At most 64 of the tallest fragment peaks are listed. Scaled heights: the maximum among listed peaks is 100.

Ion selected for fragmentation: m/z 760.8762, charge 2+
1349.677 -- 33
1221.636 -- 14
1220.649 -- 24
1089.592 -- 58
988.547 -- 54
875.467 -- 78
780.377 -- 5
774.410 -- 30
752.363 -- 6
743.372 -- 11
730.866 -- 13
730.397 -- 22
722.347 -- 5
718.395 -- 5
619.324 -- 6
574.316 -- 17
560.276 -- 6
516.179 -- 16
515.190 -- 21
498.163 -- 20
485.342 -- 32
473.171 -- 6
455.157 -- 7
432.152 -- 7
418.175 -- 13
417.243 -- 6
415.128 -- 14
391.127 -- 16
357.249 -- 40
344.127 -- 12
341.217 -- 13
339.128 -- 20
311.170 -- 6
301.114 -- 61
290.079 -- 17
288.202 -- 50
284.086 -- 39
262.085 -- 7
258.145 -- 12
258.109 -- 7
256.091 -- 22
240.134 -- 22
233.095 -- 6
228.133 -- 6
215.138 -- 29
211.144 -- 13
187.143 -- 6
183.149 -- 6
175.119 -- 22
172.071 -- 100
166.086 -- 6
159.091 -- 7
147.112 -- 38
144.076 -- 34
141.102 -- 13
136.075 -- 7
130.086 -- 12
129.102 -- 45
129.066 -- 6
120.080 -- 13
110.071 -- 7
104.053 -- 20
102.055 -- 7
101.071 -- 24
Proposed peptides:
1) [Carbamyl]-QEMTLTC[Carbamidomethyl]EKPIK 80%
2) anything else 20%
Explained peaks:
1349.677 -- 33 <y11>
1221.636 -- 14 <unknown>
1220.649 -- 24 <y10>
1089.592 -- 58 <y9>
988.547 -- 54 <y8>
875.467 -- 78 <y7>
780.377 -- 5 <unknown>
774.410 -- 30 <y6>
752.363 -- 6 <parent-NH3++>
743.372 -- 11 <unknown>
730.866 -- 13 <unknown>
730.397 -- 22 <unknown>
722.347 -- 5 <unknown>
718.395 -- 5 <unknown>
619.324 -- 6 <unknown>
574.316 -- 17 <unknown>
560.276 -- 6 <unknown>
516.179 -- 16 <b4-NH3>
515.190 -- 21 <b4-H2O>
498.163 -- 20 <unknown>
485.342 -- 32 <y4>
473.171 -- 6 <unknown>
455.157 -- 7 <unknown>
432.152 -- 7 <b3>
418.175 -- 13 <internal C[Carbamidomethyl]EK>
417.243 -- 6 <unknown>
415.128 -- 14 <b3-NH3>
391.127 -- 16 <internal TC[Carbamidomethyl]E>
357.249 -- 40 <y3>
344.127 -- 12 <unknown>
341.217 -- 13 <unknown>
339.128 -- 20 <unknown>
311.170 -- 6 <unknown>
301.114 -- 61 <b2>
290.079 -- 17 <internal C[Carbamidomethyl]E>
288.202 -- 50 <unknown>
284.086 -- 39 <b2-NH3>
262.085 -- 7 <internal TC[Carbamidomethyl]>
258.145 -- 12 <internal EK>
258.109 -- 7 <unknown>
256.091 -- 22 <unknown>
240.134 -- 22 <internal EK-H2O>
233.095 -- 6 <internal MT>
228.133 -- 6 <unknown>
215.138 -- 29 <internal TL>
211.144 -- 13 <internal PI>
187.143 -- 6 <internal TL-CO>
183.149 -- 6 <internal PI-CO>
175.119 -- 22 <unknown>
172.071 -- 100 <b1>
166.086 -- 6 <unknown>
159.091 -- 7 <unknown>
147.112 -- 38 <y1>
144.076 -- 34 <a1>
141.102 -- 13 <unknown>
136.075 -- 7 <unknown>
130.086 -- 12 <y1-NH3>
129.102 -- 45 <y1-H2O>
129.066 -- 6 <unknown>
120.080 -- 13 <unknown>
110.071 -- 7 <unknown>
104.053 -- 20 <imm(M)>
102.055 -- 7 <imm(E)>
101.071 -- 24 <imm(Q)>

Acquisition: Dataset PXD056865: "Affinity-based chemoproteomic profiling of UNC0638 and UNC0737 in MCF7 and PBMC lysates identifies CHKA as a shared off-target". Organism(s): Homo sapiens. Experimental condition: strain: peripheral blood mononuclear cells; material: whole cell lysate; extract: affinity pull-down on immobilised UNC0965 (biotinylated UNC0638). The protein sample was treated with trypsin for digestion. The experiment used Q Exactive as its mass spectrometer. The software merged each recognised isotope cluster into one peak at charge 1.